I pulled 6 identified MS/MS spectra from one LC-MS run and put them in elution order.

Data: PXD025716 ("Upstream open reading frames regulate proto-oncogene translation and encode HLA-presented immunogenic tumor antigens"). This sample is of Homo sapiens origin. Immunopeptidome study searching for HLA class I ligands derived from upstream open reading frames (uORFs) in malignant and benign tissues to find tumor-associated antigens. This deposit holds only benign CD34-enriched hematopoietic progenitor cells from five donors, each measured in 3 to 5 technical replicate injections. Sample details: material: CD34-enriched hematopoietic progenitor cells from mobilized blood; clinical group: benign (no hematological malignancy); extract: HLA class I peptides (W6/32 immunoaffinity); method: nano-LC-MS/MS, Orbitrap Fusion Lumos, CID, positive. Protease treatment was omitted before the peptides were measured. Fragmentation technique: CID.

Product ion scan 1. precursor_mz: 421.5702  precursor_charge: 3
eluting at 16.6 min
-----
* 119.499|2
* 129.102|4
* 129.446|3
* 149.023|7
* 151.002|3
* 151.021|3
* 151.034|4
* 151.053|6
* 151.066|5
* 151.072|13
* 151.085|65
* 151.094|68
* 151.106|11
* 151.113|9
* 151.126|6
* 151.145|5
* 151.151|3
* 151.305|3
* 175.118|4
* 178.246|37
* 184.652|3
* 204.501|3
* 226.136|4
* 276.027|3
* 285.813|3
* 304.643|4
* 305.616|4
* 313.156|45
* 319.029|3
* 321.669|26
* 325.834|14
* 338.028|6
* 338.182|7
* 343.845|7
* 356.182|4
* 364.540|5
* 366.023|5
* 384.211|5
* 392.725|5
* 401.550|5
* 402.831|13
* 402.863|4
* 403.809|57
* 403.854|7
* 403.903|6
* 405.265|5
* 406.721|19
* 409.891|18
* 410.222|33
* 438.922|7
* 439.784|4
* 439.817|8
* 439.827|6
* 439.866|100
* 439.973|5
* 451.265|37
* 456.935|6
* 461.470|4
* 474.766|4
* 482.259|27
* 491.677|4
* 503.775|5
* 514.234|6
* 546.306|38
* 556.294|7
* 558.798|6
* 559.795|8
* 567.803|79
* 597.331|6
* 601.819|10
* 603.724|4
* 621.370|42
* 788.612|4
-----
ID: KQRNDGIIYR
Confidence in the match: firm, 99%
Peaks accounted for: y1 = 175.12; y3++ = 226.14; b5-NH3++ = 313.16; b5++ = 321.67; y2 = 338.18; b7++ = 406.72; y3 = 451.27; y8++ = 503.78; int. QRND = 514.23; y9-H2O++ = 558.80; y9++ = 567.80; y5 = 621.37

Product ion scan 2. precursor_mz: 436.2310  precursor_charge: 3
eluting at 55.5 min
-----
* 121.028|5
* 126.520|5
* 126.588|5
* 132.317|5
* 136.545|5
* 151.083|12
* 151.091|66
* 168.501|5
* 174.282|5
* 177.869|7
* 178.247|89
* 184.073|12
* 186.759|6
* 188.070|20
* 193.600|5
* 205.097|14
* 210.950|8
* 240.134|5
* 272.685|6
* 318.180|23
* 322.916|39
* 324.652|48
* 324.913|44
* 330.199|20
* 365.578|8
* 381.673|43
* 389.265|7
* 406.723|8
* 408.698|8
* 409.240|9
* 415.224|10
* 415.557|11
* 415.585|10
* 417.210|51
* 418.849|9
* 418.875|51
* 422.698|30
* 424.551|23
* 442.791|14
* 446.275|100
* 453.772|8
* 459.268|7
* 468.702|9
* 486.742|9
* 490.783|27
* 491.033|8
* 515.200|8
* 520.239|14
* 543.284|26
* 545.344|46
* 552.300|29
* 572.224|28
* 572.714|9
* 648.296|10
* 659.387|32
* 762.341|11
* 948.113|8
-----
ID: KEFDQNVKLW
Confidence in the match: firm, 99%
Peaks accounted for: y1 = 205.10; b2-H2O = 240.13; y2 = 318.18; b5++ = 324.65; y5++ = 330.20; b6++ = 381.67; b7-NH3++ = 422.70; y3 = 446.28; b8-NH3++ = 486.74; b4 = 520.24; b9-NH3++ = 543.28; y4 = 545.34; b5 = 648.30; y5 = 659.39; b6 = 762.34

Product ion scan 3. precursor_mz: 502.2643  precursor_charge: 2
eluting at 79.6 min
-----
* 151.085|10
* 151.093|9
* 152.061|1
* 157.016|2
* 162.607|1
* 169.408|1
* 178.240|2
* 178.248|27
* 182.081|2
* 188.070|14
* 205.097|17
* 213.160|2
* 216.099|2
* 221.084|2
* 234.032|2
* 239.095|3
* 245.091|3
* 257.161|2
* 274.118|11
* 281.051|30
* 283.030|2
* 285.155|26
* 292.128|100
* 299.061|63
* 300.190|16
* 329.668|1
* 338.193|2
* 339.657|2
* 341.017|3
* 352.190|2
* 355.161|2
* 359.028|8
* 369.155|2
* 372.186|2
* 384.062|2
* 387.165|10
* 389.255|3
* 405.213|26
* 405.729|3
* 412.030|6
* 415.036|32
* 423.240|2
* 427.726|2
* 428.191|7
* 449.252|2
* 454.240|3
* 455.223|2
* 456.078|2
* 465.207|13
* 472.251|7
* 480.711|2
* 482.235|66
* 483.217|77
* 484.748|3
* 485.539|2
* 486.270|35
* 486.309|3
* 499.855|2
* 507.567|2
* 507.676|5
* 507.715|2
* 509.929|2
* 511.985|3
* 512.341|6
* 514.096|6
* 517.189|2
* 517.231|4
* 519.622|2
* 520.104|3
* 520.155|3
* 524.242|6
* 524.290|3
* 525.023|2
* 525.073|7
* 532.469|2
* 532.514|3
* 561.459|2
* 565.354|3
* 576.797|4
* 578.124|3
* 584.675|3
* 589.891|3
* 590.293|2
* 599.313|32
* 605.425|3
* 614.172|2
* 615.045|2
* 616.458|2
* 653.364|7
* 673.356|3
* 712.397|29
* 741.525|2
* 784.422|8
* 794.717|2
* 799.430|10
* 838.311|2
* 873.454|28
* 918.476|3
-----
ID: SQNGIVLSW
Confidence in the match: firm, 99%
Peaks accounted for: y1 = 205.10; int. IV = 213.16; b2 = 216.10; y2-H2O = 274.12; int. NGI = 285.16; y2 = 292.13; int. VLS = 300.19; b4-H2O = 369.16; b4 = 387.17; y3 = 405.21; b5-H2O = 482.24; b5-NH3 = 483.22; y4-H2O = 486.27; b6 = 599.31; b7 = 712.40; b8 = 799.43

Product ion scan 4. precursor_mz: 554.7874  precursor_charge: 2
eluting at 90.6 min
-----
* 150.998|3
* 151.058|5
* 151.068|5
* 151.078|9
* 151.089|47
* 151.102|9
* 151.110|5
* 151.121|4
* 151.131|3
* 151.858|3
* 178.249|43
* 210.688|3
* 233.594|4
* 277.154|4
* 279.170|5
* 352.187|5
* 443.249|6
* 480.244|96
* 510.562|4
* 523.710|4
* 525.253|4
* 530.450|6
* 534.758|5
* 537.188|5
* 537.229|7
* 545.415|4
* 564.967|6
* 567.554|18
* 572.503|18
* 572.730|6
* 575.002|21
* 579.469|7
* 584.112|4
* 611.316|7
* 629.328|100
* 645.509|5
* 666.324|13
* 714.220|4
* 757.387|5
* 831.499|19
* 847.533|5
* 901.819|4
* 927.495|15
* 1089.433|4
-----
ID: SELLWQVAY
Confidence in the match: firm, 99%
Peaks accounted for: y3 = 352.19; b4 = 443.25; y4 = 480.24; b5-H2O = 611.32; b5 = 629.33; y5 = 666.32; b6 = 757.39; b8 = 927.50

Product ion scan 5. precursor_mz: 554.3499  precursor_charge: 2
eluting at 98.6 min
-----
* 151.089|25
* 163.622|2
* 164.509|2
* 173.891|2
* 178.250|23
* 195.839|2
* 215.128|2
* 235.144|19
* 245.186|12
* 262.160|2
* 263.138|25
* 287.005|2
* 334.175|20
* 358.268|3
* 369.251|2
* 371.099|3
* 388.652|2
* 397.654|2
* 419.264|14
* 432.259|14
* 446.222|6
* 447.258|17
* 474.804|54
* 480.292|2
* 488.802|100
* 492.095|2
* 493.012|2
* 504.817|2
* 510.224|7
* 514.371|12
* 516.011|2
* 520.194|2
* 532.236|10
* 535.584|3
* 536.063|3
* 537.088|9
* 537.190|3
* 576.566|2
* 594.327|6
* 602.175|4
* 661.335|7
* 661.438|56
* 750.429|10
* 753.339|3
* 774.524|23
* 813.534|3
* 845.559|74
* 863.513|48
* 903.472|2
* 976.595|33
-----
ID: VYAIFRILL
Confidence in the match: firm, 99%
Peaks accounted for: a2 = 235.14; y2 = 245.19; b2 = 263.14; b3 = 334.18; y3 = 358.27; a4 = 419.26; b7++ = 432.26; b4 = 447.26; b8-NH3++ = 480.29; b8++ = 488.80; y8++ = 504.82; y4 = 514.37; b5 = 594.33; y5 = 661.44; b6 = 750.43; y6 = 774.52; y7 = 845.56; b7 = 863.51; b8 = 976.60

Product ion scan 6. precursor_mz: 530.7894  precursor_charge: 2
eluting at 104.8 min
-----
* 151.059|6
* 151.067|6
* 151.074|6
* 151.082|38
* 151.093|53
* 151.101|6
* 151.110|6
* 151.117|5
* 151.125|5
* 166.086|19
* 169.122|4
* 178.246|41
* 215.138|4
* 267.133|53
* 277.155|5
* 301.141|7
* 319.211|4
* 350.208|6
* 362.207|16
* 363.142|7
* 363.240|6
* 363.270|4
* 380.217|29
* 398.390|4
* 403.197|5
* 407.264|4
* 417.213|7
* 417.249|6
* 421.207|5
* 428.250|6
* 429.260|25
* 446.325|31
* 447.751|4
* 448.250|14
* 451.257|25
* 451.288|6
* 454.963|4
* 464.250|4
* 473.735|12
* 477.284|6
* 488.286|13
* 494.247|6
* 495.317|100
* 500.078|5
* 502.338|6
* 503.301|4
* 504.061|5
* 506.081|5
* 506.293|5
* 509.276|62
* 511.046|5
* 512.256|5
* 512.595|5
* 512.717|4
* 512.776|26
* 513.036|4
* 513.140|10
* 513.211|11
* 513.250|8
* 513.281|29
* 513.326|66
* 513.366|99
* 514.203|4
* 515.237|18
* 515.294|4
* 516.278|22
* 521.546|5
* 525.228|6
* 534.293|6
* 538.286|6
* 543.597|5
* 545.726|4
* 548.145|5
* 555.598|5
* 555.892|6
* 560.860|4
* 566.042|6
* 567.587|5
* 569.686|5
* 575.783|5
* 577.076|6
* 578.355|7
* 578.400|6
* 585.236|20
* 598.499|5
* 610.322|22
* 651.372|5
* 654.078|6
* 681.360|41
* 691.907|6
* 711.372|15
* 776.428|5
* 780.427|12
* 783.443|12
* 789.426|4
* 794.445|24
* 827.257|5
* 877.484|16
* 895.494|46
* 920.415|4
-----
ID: VYGTIFLTF
Confidence in the match: firm, 98%
Peaks accounted for: y1 = 166.09; y2 = 267.13; y3-H2O = 362.21; y3 = 380.22; b4-H2O = 403.20; b4 = 421.21; a5 = 506.29; y4-H2O = 509.28; b5-H2O = 516.28; b5 = 534.29; b6 = 681.36; b7-H2O = 776.43; y7-H2O = 780.43; b7 = 794.45; b8-H2O = 877.48; b8 = 895.49